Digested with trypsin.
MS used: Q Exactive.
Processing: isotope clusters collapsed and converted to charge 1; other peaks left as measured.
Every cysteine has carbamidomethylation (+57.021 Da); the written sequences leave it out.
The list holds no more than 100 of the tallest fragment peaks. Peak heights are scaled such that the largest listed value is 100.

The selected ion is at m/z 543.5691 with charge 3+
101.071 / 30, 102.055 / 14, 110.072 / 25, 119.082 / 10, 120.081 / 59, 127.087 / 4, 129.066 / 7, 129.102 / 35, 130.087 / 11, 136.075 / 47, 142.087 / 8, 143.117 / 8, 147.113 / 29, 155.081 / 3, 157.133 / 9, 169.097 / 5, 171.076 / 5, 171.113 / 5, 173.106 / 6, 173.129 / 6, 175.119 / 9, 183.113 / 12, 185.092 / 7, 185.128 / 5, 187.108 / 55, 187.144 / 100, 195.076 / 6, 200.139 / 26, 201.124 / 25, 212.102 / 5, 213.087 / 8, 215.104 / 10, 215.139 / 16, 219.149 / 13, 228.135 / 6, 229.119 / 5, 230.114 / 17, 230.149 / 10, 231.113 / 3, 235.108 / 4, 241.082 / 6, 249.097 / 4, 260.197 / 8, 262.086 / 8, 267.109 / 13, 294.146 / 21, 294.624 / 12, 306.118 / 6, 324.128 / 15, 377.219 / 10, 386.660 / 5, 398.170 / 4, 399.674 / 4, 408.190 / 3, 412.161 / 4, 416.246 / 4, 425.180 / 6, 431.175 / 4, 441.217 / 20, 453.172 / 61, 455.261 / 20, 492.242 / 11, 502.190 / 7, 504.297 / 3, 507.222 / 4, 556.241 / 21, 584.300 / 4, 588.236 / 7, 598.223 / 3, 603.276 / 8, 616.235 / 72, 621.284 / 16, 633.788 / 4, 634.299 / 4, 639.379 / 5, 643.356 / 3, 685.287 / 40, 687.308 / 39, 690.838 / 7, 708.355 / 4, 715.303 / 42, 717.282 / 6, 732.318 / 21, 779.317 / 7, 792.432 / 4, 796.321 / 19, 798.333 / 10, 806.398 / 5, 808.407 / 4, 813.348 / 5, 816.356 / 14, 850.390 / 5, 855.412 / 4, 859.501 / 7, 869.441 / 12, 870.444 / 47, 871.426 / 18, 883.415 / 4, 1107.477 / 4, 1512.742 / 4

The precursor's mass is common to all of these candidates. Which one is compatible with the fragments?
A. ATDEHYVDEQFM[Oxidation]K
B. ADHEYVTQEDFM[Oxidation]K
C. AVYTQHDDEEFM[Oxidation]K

The peptide is ADHEYVTQEDFM[Oxidation]K (B). Matched b and y fragment ions: 7 for A, 12 for B and 6 for C.

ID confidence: very high
Ion assignments:
Imm-Q 101.071
Imm-E 102.055
Imm-H 110.072
Imm-F 120.081
y1-H2O 129.102
y1-NH3 130.087
Imm-Y 136.075
y1 147.113
y2-CH4SO 230.149
y2 294.146
b3-H2O 306.118
b3 324.128
y3-CH4SO 377.219
y6-H2O++ 398.170
b7-H2O++ 399.674
a4 425.180
y3 441.217
b4 453.172
y4-CH4SO 492.242
y4 556.241
a5 588.236
b5-H2O 598.223
b5 616.235
y5-CH4SO 621.284
y5 685.287
a6 687.308
b6 715.303
y12++ 779.317
y6-NH3 796.321
b7-H2O 798.333
y6 813.348
b7 816.356
y7-CH4SO 850.390